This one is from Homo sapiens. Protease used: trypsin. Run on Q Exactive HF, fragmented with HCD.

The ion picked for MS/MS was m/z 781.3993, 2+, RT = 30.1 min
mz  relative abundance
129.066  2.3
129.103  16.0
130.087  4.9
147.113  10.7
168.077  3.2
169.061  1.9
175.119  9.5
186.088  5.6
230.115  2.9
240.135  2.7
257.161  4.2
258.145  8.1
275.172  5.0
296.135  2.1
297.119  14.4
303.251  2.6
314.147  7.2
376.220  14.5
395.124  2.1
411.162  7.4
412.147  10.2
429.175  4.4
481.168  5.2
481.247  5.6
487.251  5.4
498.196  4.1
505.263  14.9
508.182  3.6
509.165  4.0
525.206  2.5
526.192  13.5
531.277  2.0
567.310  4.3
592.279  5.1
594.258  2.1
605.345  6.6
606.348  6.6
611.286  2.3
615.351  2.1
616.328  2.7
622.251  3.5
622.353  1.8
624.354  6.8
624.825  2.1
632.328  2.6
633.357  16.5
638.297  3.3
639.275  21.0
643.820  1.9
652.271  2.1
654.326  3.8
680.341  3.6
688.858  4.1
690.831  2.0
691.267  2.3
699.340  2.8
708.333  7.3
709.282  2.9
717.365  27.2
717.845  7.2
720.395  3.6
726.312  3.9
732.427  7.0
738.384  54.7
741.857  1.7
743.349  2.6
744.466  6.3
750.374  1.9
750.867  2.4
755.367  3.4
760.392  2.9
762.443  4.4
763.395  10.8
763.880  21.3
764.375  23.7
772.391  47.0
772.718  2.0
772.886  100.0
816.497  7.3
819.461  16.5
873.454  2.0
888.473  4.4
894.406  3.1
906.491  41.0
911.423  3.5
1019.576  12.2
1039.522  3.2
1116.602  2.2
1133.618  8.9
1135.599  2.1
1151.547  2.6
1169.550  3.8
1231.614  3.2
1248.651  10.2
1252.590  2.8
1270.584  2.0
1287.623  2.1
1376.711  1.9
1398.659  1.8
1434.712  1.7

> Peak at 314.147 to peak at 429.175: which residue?
The peaks are 115.028 apart, matching aspartate (D) with residue mass 115.027.

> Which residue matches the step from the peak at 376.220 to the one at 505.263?
Delta = 129.043; match: glutamate (E) (residue mass 129.043).

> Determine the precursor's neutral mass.
Result 1560.784 Da; calc: (m/z − 1.00728) × 2.

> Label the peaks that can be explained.
| m/z | ion |
|---|---|
| 147.113 | y1 |
| 275.172 | y2 |
| 376.220 | y3 |
| 505.263 | y4 |
| 633.357 | y5 |
| 732.427 | y6 |
| 819.461 | y7 |
| 906.491 | y8 |
| 1019.576 | y9 |
| 1133.618 | y10 |
| 567.310 | y10^2+ |
| 1248.651 | y11 |
| 624.825 | y11^2+ |
| 1376.711 | y12 |
| 688.858 | y12^2+ |
| 717.365 | y13^2+ |
| 186.088 | b2 |
| 314.147 | b3 |
| 429.175 | b4 |
| 1287.623 | b12 |
| 129.103 | y1-H2O |
| 130.087 | y1-NH3 |
| 257.161 | y2-H2O |
| 258.145 | y2-NH3 |
| 487.251 | y4-H2O |
| 615.351 | y5-H2O |
| 616.328 | y5-NH3 |
| 888.473 | y8-H2O |
| 1116.602 | y10-NH3 |
| 1231.614 | y11-NH3 |
| 680.341 | y12-NH3^2+ |
| 168.077 | b2-H2O |
| 169.061 | b2-NH3 |
| 296.135 | b3-H2O |
| 297.119 | b3-NH3 |
| 411.162 | b4-H2O |
| 412.147 | b4-NH3 |
| 525.206 | b5-H2O |
| 526.192 | b5-NH3 |
| 638.297 | b6-H2O |
| 639.275 | b6-NH3 |
| 726.312 | b7-NH3 |
| 911.423 | b9-H2O |
| 1039.522 | b10-H2O |
| 1169.550 | b11-NH3 |
| 1270.584 | b12-NH3 |
| 1398.659 | b13-NH3 |
| 699.340 | b13-H2O^2+ |
| 772.391 | precursor-H2O^2+ |
| 772.886 | precursor-NH3^2+ |
| 230.115 | int. TQ |

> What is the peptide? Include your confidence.
- QGQDNLSSVKETQK (probable)

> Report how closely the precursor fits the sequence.
By calculation the m/z is 781.3945, which means an error of +6.2 ppm.

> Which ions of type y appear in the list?
y1, y2, y3, y4, y5, y6, y7, y8, y9, y10, y11, y12 and y13.